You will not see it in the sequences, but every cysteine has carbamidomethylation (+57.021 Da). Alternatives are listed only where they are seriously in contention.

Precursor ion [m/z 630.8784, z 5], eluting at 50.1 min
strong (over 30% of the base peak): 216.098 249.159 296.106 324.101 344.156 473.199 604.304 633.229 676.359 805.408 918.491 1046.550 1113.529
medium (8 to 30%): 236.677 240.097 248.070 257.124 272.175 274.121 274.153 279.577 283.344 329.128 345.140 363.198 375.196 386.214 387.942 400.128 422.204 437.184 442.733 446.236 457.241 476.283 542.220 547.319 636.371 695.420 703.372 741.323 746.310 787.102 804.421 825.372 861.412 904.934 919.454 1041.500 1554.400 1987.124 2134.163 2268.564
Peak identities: 375.196 -> y3 +AER, 446.236 -> y4 +A, 604.304 -> y6 +SA, 703.372 -> y7 +V, 804.421 -> y8 +T, 919.454 -> y9 +D, 1113.529 -> y11 +GH, 861.412 -> y16²⁺, 904.934 -> y17²⁺ +S, 345.140 -> b3 +TDQ, 473.199 -> b4 +Q, 633.229 -> b5 +C, 746.310 -> b6 +I, 437.184 -> int. ICY
Leading candidate: TDQQCICYLCSVDEHKGHDTVSAAAER
Match confidence: 99%
Mods: only the fixed ones
Precursor mass error: -1.4 ppm
Matched intensity: 31%
Cleavages seen: 13 of 26
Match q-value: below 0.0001
Neutral mass: 3149.356 Da

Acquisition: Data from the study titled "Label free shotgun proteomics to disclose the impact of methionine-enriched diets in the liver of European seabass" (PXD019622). Species sampled: Dicentrarchus labrax. Sample details: material: liver; time: 85 days of feeding. Enzyme used for proteolysis: trypsin. The spectra were recorded on Q Exactive.